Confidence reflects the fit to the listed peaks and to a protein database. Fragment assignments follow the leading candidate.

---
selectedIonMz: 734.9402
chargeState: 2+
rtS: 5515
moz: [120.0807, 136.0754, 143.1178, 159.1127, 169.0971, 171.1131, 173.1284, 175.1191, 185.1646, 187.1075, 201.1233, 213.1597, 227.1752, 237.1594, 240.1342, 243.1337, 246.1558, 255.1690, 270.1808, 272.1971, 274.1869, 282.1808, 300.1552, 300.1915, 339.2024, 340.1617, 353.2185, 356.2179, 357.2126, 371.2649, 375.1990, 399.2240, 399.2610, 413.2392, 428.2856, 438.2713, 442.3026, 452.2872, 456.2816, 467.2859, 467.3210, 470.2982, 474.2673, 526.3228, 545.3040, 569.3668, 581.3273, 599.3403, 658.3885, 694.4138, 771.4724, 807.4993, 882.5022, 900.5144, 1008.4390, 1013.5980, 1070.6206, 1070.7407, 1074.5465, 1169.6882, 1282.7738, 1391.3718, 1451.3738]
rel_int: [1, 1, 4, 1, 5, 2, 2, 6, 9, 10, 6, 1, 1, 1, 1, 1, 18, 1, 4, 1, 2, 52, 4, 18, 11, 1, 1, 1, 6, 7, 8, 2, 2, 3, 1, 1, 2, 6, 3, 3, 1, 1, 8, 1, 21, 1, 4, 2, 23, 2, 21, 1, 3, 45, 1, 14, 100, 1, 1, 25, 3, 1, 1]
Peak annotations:
1070.62  y10
282.18  b3-H2O
900.51  y8
1169.69  y11
658.39  y6
545.30  y5
771.47  y7
246.16  y2
300.19  b3
1013.60  y9
187.11  b2
185.16  internal LV-CO
474.27  y4
375.20  y3
371.26  a4
201.12  internal SL
175.12  y1
357.21  internal SLVG
169.10  b2-H2O
143.12  internal GI-CO
270.18  internal LVG
300.16  internal GIE
1282.77  y12
882.50  y8-H2O
413.24  internal GIEL
456.28  b5
399.22  internal VGIE
399.26  b4
171.11  internal GI
173.13  internal SL-CO
213.16  internal LV
569.37  b6
159.11  a2
356.22  internal IEL
272.20  a3
243.13  internal IE
428.29  a5
438.27  b5-H2O
227.18  internal LL
Peptide candidates:
  VSLVGIELLAVEAR, 0.99
Elemental formula: C66H117N17O20
Monoisotopic mass: 1467.8661 Da
Error: -0.2 ppm
Share of listed intensity explained: 90%
Bond coverage: 12 of 13
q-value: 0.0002
Protein: Gas vesicle protein A (gvpA, A0A2K8UIN4)
Position in protein: 33-46
Order not fixed by the main ion series: V1-S2

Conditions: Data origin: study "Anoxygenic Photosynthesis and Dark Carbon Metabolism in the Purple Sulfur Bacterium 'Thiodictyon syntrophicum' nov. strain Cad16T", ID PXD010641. The sample derives from Candidatus Thiodictyon syntrophicum str. Cad16. Recorded for this sample: strain: Cad16T; genome: GCA_002813775.1; material: cells from in situ dialysis bag culture; medium: autotrophic Pfennig's medium II; setting: Lake Cadagno chemocline, in situ. The digesting enzyme was trypsin. Acquisition: HCD on Q Exactive.